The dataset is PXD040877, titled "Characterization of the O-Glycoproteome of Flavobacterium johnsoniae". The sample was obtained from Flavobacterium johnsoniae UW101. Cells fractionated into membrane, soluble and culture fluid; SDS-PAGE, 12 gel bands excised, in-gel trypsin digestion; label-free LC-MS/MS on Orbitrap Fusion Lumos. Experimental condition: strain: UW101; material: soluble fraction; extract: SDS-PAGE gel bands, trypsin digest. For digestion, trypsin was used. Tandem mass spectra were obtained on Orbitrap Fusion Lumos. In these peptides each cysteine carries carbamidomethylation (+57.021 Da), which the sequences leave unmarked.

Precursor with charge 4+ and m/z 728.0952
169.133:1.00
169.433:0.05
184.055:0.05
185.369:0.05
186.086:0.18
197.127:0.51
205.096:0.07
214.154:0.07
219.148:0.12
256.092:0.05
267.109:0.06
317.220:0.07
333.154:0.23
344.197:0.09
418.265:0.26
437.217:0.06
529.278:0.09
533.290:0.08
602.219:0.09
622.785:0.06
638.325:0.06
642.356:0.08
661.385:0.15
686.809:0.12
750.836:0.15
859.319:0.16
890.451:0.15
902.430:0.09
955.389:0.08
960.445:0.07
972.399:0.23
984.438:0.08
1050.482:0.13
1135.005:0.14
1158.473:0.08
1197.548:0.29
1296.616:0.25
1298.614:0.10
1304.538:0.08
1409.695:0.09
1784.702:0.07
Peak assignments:
- 317.220: y3 +GLK
- 418.265: y4 +T
- 533.290: y5 +D
- 661.385: y6 +K
- 890.451: y8 +ND
- 1050.482: y9 +C
- 1197.548: y10 +F
- 1296.616: y11 +V
- 1409.695: y12 +I
- 902.430: y15^2+ +HEQ
- 197.127: b2 +PV
- 344.197: b3 +F
- 529.278: b5 +GQ
- 642.356: b6 +L
- 686.809: b12^2+
- 750.836: b13^2+ +Q
- 437.217: y8-17^2+
- 169.133: a2
- 186.086: internal GQ
- 205.096: internal FG
- 267.109: internal HE
- 333.154: internal FGQ
Proposed sequence: PVFGQLSFDDHEQIVFCNDKDTGLK [99%]
Formula: C129H193N33O42S
Theoretical neutral mass: 2908.3702 Da
Mass error: -6.3 ppm
Protein: Leucine dehydrogenase (Fjoh_2201, A5FHT8)
Protein's organism: Flavobacterium johnsoniae
Precursor neutral mass: 2908.352 Da
Termini: one end was not made by the enzyme